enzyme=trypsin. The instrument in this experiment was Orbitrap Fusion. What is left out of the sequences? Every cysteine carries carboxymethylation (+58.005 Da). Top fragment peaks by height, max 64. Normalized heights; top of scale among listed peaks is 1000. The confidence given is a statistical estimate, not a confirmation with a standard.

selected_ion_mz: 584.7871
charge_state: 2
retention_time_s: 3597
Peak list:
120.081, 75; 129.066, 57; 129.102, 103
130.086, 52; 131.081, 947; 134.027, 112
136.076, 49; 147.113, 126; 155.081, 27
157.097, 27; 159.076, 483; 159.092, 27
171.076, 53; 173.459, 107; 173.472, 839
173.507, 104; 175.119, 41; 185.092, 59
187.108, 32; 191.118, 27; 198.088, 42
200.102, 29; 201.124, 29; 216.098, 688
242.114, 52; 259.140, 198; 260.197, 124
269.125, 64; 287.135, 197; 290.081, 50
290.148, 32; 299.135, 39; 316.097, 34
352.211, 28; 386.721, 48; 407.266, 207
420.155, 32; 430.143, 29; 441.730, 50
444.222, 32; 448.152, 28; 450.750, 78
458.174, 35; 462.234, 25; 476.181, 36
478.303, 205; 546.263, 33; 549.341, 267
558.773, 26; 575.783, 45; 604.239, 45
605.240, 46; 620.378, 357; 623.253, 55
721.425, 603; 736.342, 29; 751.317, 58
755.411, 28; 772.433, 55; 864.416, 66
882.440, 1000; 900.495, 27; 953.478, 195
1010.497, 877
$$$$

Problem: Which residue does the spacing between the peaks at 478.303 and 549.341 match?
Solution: Observed difference: 71.038. Matching residue: alanine (A). Residue mass: 71.037.

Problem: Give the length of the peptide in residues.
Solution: Peptide length = 12 residues.

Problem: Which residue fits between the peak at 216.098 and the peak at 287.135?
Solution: For a gap of 71.037, the match is alanine (A), with residue mass 71.037.

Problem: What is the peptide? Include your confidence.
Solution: SAGACTAAAFLK
Match probability: 99%

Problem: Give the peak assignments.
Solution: 147.11 -> y1; 260.20 -> y2; 407.27 -> y3; 478.30 -> y4; 549.34 -> y5; 620.38 -> y6; 721.43 -> y7; 882.44 -> y8; 953.48 -> y9; 1010.50 -> y10; 159.08 -> b2; 216.10 -> b3; 287.14 -> b4; 448.15 -> b5; 129.10 -> y1-H2O; 130.09 -> y1-NH3; 352.21 -> y7-H2O 2+; 198.09 -> b3-H2O; 269.13 -> b4-H2O; 430.14 -> b5-H2O; 131.08 -> a2; 259.14 -> a4; 420.16 -> a5; 575.78 -> parent-H2O 2+; 129.07 -> internal AG; 200.10 -> internal AGA; 290.08 -> internal GAC; 290.15 -> internal AAF; 120.08 -> Imm-F

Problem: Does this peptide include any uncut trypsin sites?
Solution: No site was missed.

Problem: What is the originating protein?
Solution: Cytosol aminopeptidase (LAP3, P28839), residues 458 to 469; number of other genes with the same peptide: 4.

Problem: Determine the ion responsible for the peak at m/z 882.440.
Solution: Ion: y8. m/z: 882.440. Corresponds to the last 8 residues (CTAAAFLK), charge 1+.